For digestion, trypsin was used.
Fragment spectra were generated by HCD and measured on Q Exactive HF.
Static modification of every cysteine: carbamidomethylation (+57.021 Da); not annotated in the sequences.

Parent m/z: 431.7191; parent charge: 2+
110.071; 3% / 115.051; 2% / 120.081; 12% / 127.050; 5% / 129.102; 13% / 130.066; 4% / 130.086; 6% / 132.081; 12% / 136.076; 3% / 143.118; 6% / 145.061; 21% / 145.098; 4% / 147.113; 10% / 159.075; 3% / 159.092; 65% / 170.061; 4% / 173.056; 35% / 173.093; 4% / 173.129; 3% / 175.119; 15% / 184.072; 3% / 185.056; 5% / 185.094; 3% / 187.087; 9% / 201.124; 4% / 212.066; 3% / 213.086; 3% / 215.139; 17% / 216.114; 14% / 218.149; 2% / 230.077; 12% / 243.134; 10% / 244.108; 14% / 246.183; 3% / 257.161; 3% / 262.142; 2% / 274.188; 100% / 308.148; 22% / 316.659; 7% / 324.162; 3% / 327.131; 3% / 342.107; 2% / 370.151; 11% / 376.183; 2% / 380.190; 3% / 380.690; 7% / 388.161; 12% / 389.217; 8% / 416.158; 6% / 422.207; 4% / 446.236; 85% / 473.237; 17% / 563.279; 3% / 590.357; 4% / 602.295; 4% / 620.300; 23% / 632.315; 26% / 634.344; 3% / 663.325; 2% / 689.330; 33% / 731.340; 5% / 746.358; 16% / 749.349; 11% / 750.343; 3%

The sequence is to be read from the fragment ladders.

The precursor sits at m/z 431.7191 with charge 2+, so the neutral mass is 861.424 Da.

y ladder, read from the C-terminal end, beginning with water plus a proton (19.018):
y1 147.113: +128.095 = K
y2 262.142: +115.029 = D
y3 376.183: +114.041 = N
y4 473.237: +97.054 = P
y5 620.300: +147.063 = F
y6 749.349: +129.049 = E
Step from the final y ion to the whole peptide (MH+): 113.08 = L/I

IEFPNDK matches; calculated mass 861.423 Da. The masses do not tell L from I, so that choice is not read from the ladders.

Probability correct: 99%
What each peak is: {"147.113": "y1", "262.142": "y2", "376.183": "y3", "473.237": "y4", "620.300": "y5", "749.349": "y6", "243.134": "b2", "129.102": "y1-H2O", "130.086": "y1-NH3", "602.295": "y5-H2O", "731.340": "y6-H2O", "215.139": "a2", "120.081": "imm(F)"}